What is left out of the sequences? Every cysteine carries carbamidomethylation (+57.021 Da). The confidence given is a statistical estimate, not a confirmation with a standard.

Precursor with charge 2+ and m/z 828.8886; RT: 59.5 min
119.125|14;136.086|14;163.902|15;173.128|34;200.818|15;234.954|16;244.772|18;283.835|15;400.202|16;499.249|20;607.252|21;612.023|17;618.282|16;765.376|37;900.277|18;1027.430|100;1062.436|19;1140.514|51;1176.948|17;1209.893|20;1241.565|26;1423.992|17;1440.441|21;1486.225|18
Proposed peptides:
  SLNTTLGDDEYTTAR (prob. 0.60)
Neutral mass: 1655.763 Da
Assigned peaks:
119.125|14 <unassigned>;136.086|14 <unassigned>;163.902|15 <unassigned>;173.128|34 <a2>;200.818|15 <unassigned>;234.954|16 <unassigned>;244.772|18 <unassigned>;283.835|15 <unassigned>;400.202|16 <unassigned>;499.249|20 <b5-H2O>;607.252|21 <unassigned>;612.023|17 <unassigned>;618.282|16 <unassigned>;765.376|37 <unassigned>;900.277|18 <unassigned>;1027.430|100 <y9>;1062.436|19 <unassigned>;1140.514|51 <y10>;1176.948|17 <unassigned>;1209.893|20 <unassigned>;1241.565|26 <y11>;1423.992|17 <unassigned>;1440.441|21 <unassigned>;1486.225|18 <unassigned>

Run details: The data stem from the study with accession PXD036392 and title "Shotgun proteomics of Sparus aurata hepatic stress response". Taxonomy: Sparus aurata. Label-free shotgun proteomics of gilthead seabream liver to characterise the hepatic stress response. Three separate trials (overcrowding, repeated net handling with air exposure, and hypoxia) each compared a control group with a challenged group in triplicate tanks, with two fish sampled per tank. Sample details: material: liver; trial: net handling; time: 45 days. The peptides come from proteins digested with trypsin. Which instrument? Q Exactive.